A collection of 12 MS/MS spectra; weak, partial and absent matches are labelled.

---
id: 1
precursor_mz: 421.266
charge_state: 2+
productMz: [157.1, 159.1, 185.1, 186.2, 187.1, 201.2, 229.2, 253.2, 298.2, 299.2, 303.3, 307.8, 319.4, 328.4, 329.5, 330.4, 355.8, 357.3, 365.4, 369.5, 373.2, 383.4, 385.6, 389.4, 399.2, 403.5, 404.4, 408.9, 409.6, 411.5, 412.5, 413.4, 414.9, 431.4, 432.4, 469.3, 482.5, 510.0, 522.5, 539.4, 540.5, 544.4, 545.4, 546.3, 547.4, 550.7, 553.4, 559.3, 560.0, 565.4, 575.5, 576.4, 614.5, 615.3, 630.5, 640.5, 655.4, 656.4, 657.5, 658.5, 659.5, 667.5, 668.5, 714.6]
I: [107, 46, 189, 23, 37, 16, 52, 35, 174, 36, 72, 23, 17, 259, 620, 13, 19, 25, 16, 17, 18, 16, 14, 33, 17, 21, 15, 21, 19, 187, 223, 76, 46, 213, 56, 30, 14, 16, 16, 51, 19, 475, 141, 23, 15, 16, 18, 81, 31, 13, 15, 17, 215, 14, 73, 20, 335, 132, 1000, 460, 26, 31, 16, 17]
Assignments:
303.3 y2+ +QR
431.4 y3+ +Q
544.4 y4+ +I
657.5 y5+ +I
329.5 y5++
185.1 b2+ +AI
298.2 b3+ +I
411.5 b4+ +I
539.4 b5+ +Q
667.5 b6+ +Q
640.5 y5-NH3+
157.1 a2+ or y1-H2O+
412.5 prec-H2O++
432.4 y3+ M+1
540.5 b5+ M+1
545.4 y4+ M+1
658.5 y5+ M+1
668.5 b6+ M+1
Peptide: AIIIQQR
Chance of being right: 90%
Competing matches: nothing close
Precursor neutral mass: 840.517 Da

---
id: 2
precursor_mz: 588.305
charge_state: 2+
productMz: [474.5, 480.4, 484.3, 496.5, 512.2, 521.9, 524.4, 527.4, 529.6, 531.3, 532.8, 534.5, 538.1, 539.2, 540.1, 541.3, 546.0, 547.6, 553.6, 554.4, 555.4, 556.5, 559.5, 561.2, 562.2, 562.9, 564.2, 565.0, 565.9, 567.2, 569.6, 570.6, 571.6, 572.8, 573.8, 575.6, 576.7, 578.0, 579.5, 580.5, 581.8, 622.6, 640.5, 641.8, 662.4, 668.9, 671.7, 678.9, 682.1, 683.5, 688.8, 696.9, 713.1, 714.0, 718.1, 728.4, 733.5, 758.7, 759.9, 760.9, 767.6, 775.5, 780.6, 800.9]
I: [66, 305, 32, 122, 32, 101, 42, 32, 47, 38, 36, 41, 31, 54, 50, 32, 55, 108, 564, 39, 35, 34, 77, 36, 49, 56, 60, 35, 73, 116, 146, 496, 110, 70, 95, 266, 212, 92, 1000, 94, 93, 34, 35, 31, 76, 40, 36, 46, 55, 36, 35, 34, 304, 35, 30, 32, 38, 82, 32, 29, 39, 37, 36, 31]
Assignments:
775.5 y7+
579.5 prec-H2O++
Peptide: SKNASETPSVR
Chance of being right: 30%
Competing matches: nothing close
Precursor neutral mass: 1174.595 Da

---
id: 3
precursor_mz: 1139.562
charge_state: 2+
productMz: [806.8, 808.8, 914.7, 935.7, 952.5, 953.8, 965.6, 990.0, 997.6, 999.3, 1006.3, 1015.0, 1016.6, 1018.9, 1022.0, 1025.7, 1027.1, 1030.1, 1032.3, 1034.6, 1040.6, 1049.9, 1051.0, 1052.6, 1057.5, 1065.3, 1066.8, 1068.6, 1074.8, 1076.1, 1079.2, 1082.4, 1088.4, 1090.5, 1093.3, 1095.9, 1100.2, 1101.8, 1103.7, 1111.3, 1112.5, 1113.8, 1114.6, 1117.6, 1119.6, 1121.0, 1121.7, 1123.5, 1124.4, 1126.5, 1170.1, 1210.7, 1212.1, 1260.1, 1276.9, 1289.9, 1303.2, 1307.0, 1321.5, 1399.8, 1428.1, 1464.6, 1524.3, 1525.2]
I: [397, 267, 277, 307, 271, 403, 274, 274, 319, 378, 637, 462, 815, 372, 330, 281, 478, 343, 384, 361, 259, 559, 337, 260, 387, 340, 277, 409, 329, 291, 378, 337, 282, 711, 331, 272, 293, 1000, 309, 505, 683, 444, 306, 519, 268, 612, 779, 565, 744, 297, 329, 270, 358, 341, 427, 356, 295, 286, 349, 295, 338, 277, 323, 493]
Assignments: no ion series assigned
Peptide: no confident match
Precursor neutral mass: 2277.109 Da

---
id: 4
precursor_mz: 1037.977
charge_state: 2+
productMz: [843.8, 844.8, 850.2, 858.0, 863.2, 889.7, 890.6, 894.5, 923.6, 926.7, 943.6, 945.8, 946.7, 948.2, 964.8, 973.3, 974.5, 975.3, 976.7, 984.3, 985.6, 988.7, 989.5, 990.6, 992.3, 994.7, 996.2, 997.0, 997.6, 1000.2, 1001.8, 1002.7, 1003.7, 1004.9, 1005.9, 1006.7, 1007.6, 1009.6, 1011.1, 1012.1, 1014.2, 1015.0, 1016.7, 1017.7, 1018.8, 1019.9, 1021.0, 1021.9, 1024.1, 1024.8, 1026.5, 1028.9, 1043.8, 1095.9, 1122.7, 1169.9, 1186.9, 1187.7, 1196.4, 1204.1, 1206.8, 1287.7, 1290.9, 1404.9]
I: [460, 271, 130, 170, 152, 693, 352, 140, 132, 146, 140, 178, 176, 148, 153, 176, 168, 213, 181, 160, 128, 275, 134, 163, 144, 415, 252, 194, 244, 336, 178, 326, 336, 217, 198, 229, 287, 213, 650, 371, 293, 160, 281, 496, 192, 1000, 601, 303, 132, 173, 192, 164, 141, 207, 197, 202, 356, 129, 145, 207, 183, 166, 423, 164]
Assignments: no ion series assigned
Peptide: no reliable match
Precursor neutral mass: 2073.939 Da

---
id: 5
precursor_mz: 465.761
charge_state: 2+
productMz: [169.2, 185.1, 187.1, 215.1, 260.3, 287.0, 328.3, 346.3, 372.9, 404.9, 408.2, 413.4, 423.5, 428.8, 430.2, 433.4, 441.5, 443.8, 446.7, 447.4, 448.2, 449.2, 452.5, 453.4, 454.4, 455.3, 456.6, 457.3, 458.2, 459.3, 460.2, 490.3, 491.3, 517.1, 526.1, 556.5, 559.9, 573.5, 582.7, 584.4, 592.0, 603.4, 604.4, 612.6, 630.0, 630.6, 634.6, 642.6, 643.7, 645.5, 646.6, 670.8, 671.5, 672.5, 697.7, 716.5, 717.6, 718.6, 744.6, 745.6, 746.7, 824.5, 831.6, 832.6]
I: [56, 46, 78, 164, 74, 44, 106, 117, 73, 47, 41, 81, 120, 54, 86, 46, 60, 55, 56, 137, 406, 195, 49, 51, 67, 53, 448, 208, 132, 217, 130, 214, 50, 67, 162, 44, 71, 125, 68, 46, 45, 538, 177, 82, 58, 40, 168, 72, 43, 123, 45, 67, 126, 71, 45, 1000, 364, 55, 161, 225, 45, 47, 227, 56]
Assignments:
260.3 y2+ +LK
603.4 y5+ +DDL
716.5 y6+ +L
831.6 y7+ +D
215.1 b2+ +VD
328.3 b3+ +L
671.5 b6+ +DDL
187.1 a2+
456.6 prec-H2O++
604.4 y5+ M+1
672.5 b6+ M+1
717.6 y6+ M+1
832.6 y7+ M+1
Peptide: VDLDDLLK
Chance of being right: 55%
Competing matches: nothing close
Precursor neutral mass: 929.507 Da

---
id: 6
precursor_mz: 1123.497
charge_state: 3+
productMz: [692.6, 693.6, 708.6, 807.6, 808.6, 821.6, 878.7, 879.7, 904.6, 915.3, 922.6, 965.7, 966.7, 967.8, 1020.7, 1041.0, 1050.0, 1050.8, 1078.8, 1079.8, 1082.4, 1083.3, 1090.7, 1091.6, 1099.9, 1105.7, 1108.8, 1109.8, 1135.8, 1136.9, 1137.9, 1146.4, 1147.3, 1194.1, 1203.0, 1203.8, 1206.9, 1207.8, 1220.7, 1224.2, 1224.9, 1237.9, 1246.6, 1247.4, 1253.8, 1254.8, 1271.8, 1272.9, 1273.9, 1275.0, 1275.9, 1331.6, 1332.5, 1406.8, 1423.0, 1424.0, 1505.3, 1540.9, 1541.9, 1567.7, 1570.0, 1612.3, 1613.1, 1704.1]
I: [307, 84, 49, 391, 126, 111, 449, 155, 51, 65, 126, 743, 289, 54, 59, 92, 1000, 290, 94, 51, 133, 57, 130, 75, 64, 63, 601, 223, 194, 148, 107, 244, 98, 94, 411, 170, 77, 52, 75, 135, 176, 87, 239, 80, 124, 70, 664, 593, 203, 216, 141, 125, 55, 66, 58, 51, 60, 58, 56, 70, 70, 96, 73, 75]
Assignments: no ion series assigned
Peptide: unassigned
Precursor neutral mass: 3367.469 Da

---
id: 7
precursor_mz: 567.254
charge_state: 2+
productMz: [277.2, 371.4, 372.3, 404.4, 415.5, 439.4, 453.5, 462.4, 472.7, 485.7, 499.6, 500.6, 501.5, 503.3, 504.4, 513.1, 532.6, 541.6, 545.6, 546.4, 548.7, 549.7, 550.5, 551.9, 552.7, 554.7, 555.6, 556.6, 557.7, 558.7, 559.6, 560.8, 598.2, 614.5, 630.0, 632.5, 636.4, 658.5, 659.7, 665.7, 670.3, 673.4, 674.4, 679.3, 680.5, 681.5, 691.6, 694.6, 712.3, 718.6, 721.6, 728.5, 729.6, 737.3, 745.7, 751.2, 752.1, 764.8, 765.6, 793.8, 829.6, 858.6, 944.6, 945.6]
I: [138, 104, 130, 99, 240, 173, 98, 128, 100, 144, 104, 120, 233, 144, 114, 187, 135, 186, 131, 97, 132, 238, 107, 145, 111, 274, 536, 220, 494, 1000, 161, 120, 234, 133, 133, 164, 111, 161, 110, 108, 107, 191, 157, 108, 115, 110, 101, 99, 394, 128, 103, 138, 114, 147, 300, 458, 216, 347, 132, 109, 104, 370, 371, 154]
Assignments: no ion series assigned
Peptide: no peptide assigned
Precursor neutral mass: 1132.493 Da

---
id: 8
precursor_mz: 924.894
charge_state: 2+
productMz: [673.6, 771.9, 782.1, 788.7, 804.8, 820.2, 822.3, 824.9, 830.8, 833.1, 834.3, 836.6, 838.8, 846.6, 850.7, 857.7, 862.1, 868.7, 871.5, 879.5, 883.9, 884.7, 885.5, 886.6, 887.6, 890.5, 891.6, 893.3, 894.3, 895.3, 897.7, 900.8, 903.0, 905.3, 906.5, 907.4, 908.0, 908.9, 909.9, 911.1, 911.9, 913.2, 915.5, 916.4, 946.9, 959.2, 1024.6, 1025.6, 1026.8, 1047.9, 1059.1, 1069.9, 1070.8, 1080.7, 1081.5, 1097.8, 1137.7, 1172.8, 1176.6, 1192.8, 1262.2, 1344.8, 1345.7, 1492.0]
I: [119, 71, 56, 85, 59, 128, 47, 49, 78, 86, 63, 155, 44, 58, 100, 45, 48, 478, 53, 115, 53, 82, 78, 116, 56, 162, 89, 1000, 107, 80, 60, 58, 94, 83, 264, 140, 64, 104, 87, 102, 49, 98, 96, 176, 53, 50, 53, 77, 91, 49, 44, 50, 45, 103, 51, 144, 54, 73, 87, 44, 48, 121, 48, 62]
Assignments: no ion series assigned
Peptide: no confident match
Precursor neutral mass: 1847.773 Da

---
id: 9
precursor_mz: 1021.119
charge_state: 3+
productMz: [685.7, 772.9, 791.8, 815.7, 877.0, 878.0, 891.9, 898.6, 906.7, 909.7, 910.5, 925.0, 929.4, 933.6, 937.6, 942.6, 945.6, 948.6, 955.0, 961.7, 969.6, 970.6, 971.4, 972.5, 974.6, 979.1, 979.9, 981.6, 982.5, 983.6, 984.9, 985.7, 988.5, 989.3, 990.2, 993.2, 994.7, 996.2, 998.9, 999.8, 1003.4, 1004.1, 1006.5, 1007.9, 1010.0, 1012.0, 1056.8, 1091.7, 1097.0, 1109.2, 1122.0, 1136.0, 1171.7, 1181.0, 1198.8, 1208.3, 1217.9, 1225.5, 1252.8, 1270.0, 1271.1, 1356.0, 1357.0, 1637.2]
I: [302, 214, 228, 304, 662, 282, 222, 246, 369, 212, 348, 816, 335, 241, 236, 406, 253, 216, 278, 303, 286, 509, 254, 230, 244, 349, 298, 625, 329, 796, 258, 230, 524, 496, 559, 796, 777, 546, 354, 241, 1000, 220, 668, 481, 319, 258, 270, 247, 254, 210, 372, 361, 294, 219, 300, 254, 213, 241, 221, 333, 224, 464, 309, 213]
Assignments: no ion series assigned
Peptide: no confident match
Precursor neutral mass: 3060.335 Da

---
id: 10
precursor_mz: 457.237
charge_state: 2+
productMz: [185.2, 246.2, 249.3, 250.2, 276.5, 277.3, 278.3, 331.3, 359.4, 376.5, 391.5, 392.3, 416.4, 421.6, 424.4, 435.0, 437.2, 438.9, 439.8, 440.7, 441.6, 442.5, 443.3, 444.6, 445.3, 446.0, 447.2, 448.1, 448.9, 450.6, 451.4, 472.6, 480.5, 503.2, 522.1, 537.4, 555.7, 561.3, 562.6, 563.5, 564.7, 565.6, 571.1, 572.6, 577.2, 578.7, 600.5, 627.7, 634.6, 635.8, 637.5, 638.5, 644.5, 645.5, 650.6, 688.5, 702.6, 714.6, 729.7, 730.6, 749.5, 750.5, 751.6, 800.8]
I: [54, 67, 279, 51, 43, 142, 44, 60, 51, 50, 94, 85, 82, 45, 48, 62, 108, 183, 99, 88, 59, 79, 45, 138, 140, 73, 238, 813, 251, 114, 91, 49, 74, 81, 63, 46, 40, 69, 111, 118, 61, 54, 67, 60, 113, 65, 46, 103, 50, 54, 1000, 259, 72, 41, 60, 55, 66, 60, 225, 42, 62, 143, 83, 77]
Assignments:
637.5 y5+
750.5 y6+ +L
277.3 b2+ +YL
392.3 b3+ +D
749.5 b6-H2O+
249.3 a2+
448.1 prec-H2O++
751.6 y6+ M+1
Peptide: YLDFVEK
Chance of being right: 35%
Competing matches: nothing close
Precursor neutral mass: 912.459 Da

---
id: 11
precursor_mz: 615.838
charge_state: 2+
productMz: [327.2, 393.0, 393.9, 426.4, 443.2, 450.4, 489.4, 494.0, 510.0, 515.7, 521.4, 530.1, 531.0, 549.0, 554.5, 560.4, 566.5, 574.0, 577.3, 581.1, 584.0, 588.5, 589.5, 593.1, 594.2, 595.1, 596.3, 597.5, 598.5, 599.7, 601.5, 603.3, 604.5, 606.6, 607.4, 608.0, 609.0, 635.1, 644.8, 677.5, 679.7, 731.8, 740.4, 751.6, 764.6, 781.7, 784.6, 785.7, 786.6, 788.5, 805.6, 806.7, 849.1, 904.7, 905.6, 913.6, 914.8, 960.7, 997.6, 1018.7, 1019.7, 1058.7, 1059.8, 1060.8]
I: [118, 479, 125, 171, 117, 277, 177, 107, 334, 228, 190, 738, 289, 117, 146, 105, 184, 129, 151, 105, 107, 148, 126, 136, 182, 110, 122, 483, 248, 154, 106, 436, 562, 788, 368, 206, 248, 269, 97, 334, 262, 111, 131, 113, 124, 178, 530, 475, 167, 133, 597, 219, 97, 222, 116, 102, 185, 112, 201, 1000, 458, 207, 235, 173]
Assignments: no ion series assigned
Peptide: unassigned
Precursor neutral mass: 1229.661 Da

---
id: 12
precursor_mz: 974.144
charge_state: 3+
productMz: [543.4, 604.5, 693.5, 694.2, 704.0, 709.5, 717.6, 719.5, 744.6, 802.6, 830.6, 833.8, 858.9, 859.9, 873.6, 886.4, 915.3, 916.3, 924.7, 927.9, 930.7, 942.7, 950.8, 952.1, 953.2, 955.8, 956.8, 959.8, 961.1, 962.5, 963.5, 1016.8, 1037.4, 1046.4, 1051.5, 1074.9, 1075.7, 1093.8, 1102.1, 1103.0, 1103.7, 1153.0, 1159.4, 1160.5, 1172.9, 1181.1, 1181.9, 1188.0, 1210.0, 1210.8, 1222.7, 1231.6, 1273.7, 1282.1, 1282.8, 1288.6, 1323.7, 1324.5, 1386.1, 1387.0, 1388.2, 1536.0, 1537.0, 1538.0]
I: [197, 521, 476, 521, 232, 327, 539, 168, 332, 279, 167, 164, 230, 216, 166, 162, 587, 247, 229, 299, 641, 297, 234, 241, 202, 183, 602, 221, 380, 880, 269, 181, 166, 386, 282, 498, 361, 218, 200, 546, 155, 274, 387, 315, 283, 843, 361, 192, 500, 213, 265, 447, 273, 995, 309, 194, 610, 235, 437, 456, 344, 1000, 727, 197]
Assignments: no ion series assigned
Peptide: no peptide assigned
Precursor neutral mass: 2919.410 Da

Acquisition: The sample derives from Selaginella moellendorffii. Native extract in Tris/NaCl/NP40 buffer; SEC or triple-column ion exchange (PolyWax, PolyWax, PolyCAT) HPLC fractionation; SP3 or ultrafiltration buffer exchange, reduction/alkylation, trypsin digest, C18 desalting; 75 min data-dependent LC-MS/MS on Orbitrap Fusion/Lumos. Digestion: trypsin. Mass spectrometer used: Orbitrap Fusion Lumos. Expect fragment mass errors of up to 0.5 m/z.